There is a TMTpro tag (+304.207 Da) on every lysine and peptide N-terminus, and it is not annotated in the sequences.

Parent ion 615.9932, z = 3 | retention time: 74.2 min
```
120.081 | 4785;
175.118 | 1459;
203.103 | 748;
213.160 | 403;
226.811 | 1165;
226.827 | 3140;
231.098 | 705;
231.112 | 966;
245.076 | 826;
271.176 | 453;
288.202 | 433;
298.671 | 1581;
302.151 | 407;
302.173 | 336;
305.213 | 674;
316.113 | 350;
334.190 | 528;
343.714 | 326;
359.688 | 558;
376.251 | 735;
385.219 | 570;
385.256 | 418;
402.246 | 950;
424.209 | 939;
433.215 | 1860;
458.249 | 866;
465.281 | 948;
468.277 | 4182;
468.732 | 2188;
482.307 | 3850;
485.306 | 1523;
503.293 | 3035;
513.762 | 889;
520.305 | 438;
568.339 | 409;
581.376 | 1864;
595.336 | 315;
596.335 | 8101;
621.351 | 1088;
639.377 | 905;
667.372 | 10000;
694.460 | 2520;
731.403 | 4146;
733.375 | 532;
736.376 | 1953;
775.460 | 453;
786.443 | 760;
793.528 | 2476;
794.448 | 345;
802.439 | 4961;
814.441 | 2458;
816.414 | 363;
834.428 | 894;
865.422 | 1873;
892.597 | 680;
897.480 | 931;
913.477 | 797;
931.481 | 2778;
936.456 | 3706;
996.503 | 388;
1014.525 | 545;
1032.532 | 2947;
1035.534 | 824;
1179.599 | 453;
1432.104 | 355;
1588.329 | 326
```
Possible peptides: {"YQAFTQ[Deamidated]ADLTNLR": "confident"}
Theoretical neutral mass: 1844.9593 Da
Precursor mass error: -0.8 ppm
Bonds covered: 11 of 12
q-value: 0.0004
Marked peaks: 120.081 imm(F) | 175.118 y1 | 203.103 internal TQ[Deamidated]-CO | 231.098 internal TQ[Deamidated] | 271.176 y2-NH3 | 288.202 y2 | 305.213 tag ion | 316.113 internal Q[Deamidated]AD | 385.219 y3-NH3 | 402.246 y3 | 468.277 b1 | 503.293 y4 | 568.339 a2 | 596.335 b2 | 639.377 a3 | 667.372 b3 | 731.403 y6 | 786.443 a4 | 802.439 y7 | 814.441 b4 | 897.480 b5-H2O | 913.477 y8-H2O | 931.481 y8 | 1014.525 y9-H2O | 1032.532 y9 | 1179.599 y10

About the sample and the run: The digesting enzyme was trypsin. Mass spectrometer used: Orbitrap Fusion Lumos.